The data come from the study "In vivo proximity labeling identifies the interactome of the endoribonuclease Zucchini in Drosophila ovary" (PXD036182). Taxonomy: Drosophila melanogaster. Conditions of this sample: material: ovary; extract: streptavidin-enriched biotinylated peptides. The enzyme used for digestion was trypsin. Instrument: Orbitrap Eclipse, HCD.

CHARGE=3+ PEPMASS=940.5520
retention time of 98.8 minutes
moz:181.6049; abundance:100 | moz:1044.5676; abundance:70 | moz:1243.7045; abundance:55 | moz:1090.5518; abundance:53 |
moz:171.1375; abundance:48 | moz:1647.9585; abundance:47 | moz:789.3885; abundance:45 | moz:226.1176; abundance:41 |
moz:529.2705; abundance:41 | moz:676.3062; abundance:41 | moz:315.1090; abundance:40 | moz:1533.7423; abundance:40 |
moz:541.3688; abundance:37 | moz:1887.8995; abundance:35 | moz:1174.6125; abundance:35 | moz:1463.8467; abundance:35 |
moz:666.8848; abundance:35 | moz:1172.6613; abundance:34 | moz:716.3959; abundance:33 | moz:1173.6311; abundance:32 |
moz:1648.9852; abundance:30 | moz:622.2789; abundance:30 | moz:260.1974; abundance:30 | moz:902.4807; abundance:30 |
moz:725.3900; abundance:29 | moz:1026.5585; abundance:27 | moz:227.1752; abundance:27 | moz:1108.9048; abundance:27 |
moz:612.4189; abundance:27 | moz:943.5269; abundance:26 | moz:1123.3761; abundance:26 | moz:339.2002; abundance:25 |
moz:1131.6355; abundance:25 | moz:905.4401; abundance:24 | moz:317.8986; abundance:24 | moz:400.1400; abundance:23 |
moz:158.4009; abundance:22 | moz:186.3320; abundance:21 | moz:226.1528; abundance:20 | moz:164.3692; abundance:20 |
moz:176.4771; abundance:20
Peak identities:
m/z 260.1974: y2
m/z 541.3688: y5
m/z 666.8848: b13-H2O++
m/z 943.5269: y8
m/z 1026.5585: y9-H2O
m/z 1044.5676: y9
m/z 1131.6355: b21-NH3++
m/z 1172.6613: y10
m/z 1243.7045: y11
m/z 1463.8467: b14
m/z 1647.9585: b16
Best candidate: EALNPRIVSLVASLLAKTIC(cam)EPALLK (90%)
Chemical formula: C127H223N33O36S
Monoisotopic mass: 2818.6354 Da
Explained intensity: 29%
Cleavages seen: 7 of 25
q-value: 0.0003
Precursor neutral mass: 2818.634 Da